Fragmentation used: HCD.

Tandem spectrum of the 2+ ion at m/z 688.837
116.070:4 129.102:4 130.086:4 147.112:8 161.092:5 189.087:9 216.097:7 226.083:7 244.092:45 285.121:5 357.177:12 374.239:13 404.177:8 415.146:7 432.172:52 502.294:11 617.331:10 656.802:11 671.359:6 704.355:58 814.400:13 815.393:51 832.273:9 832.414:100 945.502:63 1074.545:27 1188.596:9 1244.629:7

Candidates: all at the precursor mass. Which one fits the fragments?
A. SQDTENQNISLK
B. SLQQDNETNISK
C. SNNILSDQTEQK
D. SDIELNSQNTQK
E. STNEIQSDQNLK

E

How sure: firm
Peak assignments: 832.414 (y7) | 945.502 (y8) | 704.355 (y6) | 432.172 (b4) | 815.393 (y7-NH3) | 244.092 (NE internal) | 1074.545 (y9) | 814.400 (y7-H2O) | 374.239 (y3) | 357.177 (NEI internal) | 502.294 (y4) | 617.331 (y5) | 189.087 (b2) | 1188.596 (y10) | 404.177 (a4) | 147.112 (y1) | 415.146 (b4-NH3) | 216.097 (TN internal) | 226.083 (NE-H2O internal) | 285.121 (b3-H2O) | 161.092 (a2) | 130.086 (y1-NH3) | 129.102 (y1-H2O)